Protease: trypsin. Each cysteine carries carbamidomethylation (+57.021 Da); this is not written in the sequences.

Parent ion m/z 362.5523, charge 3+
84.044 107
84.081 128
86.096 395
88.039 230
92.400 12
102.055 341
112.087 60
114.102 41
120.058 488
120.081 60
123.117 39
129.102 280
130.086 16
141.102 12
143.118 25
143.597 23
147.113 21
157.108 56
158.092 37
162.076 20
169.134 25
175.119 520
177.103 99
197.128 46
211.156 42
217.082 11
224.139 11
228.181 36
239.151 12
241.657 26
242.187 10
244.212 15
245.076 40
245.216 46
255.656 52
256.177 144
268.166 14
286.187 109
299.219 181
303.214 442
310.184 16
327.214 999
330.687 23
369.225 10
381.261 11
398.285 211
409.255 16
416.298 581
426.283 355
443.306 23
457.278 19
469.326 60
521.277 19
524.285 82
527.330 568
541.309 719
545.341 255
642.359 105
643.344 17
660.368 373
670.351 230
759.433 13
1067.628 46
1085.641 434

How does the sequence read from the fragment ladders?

The precursor has m/z 362.5523 and charge 3+, which gives a neutral mass of 1084.635 Da.

y ions, from the C-terminus, starting at water plus a proton (19.018):
y1 175.119: +156.101 = R
y2 303.214: +128.095 = K
y3 416.298: +113.084 = L/I
y4 545.341: +129.043 = E
y5 660.368: +115.027 = D
y6 759.433: +99.065 = V
Final y -> MH+: 326.21 = unidentified residues

The b ions, taken from the N-terminus, build up from a proton (1.007):
b2 256.177: +255.170 = a gap that may be R + V (this step gives no order)
b3 327.214: +71.037 = A
b4 426.283: +99.069 = V
b5 541.309: +115.026 = D
b6 670.351: +129.042 = E
Last b -> MH+ - H2O (whole peptide): 397.28 = unidentified residues

What the steps support is <gap 255.170>AVDELKR; they leave the rest open. I and L are not distinguished.

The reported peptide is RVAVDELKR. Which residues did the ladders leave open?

255.170 Da is RV, whose residues add up to 255.170.
The peptide's calculated mass is 1084.635 Da.

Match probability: 0.99
Annotation: imm(E-H2O) at 84.04, imm(K-NH3) at 84.08, imm(L/I) at 86.10, imm(D) at 88.04, imm(E) at 102.06, imm(R-NH3) at 112.09, b2-NH3^2+ at 120.08, y2-NH3^2+ at 143.60, y1-H2O at 157.11, y1-NH3 at 158.09, y1 at 175.12, internal DE-CO at 217.08, a2 at 228.18, b2-NH3 at 239.15, internal LK at 242.19, internal DE at 245.08, b2 at 256.18, y2-NH3 at 286.19, a3 at 299.22, y2 at 303.21, b3-NH3 at 310.18, b3 at 327.21, y5^2+ at 330.69, y3-H2O at 398.29, b4-NH3 at 409.26, y3 at 416.30, b4 at 426.28, b5-NH3 at 524.29, y4-H2O at 527.33, b5 at 541.31, y4 at 545.34, y5-H2O at 642.36, y5-NH3 at 643.34, y5 at 660.37, b6 at 670.35, y6 at 759.43, precursor at 1085.64